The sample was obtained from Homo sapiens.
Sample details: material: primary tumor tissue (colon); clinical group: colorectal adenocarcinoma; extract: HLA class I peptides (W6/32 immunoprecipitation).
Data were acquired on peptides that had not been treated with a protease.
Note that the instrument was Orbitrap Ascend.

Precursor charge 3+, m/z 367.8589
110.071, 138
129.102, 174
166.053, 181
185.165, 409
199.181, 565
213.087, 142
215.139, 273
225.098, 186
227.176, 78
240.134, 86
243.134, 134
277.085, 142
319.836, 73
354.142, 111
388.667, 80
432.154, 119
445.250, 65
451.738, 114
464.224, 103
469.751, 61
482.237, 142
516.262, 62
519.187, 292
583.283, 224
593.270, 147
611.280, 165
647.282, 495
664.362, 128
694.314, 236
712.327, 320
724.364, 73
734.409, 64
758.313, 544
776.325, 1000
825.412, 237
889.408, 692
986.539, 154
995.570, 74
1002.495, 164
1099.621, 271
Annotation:
- 166.05: y1
- 432.15: y3
- 519.19: y4
- 647.28: y5
- 776.33: y6
- 388.67: y6^2+
- 889.41: y7
- 1002.50: y8
- 277.09: y2-H2O
- 583.28: y5-CH4SO
- 712.33: y6-CH4SO
- 758.31: y6-H2O
- 825.41: y7-CH4SO
- 185.17: a2
- 199.18: int LI-CO
- 215.14: int IE-CO
- 225.10: int SH
- 227.18: int LI
- 243.13: int IE
- 354.14: int SHE
- 482.24: int EKSH
- 110.07: H immonium
Best match: VLIEKSHEM(ox) (0.99)
Precursor error: +1.2 ppm
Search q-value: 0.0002
Source protein: Uveal autoantigen with coiled-coil domains and ankyrin repeats (UACA, Q9BZF9)
Residues: 1049-1057
Organism: Homo sapiens
Measured neutral mass: 1100.555 Da
Order taken from the database: H7-E8